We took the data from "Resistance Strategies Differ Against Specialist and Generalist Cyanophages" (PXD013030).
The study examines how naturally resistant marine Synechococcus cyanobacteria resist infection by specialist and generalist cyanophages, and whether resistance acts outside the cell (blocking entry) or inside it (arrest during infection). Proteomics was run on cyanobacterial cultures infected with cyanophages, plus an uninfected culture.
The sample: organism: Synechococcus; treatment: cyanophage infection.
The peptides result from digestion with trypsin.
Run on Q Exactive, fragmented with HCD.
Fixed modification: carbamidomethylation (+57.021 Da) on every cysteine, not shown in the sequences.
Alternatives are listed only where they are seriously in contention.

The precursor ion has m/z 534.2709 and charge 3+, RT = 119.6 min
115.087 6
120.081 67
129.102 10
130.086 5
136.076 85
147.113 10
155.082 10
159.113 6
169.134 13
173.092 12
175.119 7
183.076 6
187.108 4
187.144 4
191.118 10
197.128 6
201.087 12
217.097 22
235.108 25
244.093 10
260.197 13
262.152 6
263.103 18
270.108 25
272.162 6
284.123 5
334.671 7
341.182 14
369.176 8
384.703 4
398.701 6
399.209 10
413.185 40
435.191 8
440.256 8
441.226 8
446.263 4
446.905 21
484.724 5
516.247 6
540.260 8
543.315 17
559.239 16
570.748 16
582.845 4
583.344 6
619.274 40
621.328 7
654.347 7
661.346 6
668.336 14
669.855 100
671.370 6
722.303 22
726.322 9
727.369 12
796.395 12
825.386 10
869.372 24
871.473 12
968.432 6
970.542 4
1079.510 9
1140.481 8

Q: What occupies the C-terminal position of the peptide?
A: Lysine [K].

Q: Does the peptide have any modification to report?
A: Modifications to report: none.

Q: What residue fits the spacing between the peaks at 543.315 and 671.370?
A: gap=128.055; residue=glutamine (Q); residue mass=128.059

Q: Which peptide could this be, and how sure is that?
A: FDPLREGDQPGELK 99%

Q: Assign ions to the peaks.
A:
y(12)^2+	669.855
immonium F	120.081
a(2)	235.108
y(12)^3+	446.905
b(2)	263.103
y(5)	543.315
PLREGD internal	668.336
y(2)	260.197
y(13)^2+	727.369
y(1)	147.113
y(1)-H2O	129.102
y(11)^2+	621.328
y(6)-NH3	654.347
y(5)^2+	272.162
y(12)-NH3^2+	661.346
y(6)	671.370
y(1)-NH3	130.086
PGE internal	284.123
y(4)	446.263
Another precursor seems to contribute: EAYPGDVFYCHSR (3+, m/z 534.23): y(1) 175.119, b(2) 201.087, y(2) 262.152, y(3) 399.209, y(4) 559.239, y(5) 722.303, y(6) 869.372